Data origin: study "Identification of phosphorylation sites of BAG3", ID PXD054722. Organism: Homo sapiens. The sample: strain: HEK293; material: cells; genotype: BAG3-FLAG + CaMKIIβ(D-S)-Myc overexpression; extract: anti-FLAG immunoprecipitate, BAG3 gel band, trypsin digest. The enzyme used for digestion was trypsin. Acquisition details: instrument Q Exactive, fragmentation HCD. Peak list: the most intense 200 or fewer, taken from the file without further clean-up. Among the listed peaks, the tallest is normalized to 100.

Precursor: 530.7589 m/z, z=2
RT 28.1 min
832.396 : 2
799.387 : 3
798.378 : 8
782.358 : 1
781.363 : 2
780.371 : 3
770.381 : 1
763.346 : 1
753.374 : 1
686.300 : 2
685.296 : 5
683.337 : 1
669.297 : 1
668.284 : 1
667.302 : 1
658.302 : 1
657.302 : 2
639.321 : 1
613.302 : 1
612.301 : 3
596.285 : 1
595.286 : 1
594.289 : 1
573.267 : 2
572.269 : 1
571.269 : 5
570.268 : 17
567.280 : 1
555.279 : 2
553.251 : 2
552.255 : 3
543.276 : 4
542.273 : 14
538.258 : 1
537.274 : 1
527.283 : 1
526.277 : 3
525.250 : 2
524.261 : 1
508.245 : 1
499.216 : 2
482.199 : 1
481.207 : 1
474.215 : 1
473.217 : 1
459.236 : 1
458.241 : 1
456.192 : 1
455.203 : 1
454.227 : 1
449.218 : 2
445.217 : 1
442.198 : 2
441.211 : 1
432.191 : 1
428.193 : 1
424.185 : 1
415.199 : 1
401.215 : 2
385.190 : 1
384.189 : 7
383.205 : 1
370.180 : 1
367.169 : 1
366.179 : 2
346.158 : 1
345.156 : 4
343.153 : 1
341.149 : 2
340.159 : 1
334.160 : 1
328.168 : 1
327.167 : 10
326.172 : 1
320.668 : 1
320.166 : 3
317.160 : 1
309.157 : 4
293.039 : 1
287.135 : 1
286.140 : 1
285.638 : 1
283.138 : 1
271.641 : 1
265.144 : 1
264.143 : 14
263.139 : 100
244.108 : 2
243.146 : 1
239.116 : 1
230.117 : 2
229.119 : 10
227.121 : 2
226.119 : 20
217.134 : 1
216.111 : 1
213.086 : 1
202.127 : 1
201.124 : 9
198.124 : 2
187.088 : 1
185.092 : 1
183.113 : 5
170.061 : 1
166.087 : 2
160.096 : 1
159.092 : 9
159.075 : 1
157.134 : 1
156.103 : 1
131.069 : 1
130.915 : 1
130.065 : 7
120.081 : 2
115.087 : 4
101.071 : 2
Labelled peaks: {"166.087": "y1 +F", "263.139": "y2 +P", "449.218": "y3 +W", "832.396": "y7", "229.119": "b2 +ID", "326.172": "b3 +P", "454.227": "b4 +Q", "555.279": "b5 +T", "612.301": "b6 +G", "798.378": "b7 +W", "537.274": "b5-H2O", "538.258": "b5-NH3", "594.289": "b6-H2O", "780.371": "b7-H2O", "781.363": "b7-NH3", "201.124": "a2", "527.283": "a5", "770.381": "a7", "159.075": "internal TG", "185.092": "internal DP-CO", "198.124": "internal PQ-CO", "213.086": "internal DP", "216.111": "internal GW-CO", "226.119": "internal PQ", "244.108": "internal GW", "287.135": "internal QTG", "309.157": "internal PQT-H2O", "327.167": "internal PQT", "341.149": "internal DPQ", "345.156": "internal TGW", "384.189": "internal PQTG", "473.217": "internal QTGW", "570.268": "internal PQTGW", "101.071": "immonium Q", "120.081": "immonium F", "159.092": "immonium W", "160.096": "immonium W isotope", "202.127": "a2 isotope", "227.121": "internal PQ isotope", "264.143": "y2 isotope", "265.144": "y2 2nd isotope", "328.168": "internal PQT isotope", "346.158": "internal TGW isotope", "385.190": "internal PQTG isotope", "571.269": "internal PQTGW isotope", "572.269": "internal PQTGW 2nd isotope", "613.302": "b6 isotope", "799.387": "b7 isotope"}
Candidate sequences:
1. IDPQTGWPF (confidence 99%)
Chemical formula: C51H69N11O14 | Monoisotopic mass: 1059.5025 Da | Bonds covered: 7 of 8 | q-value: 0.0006 | Protein: BAG family molecular chaperone regulator 3 (BAG3, O95817) | Measured neutral mass: 1059.503 Da | Peptide ends: one end was not made by the enzyme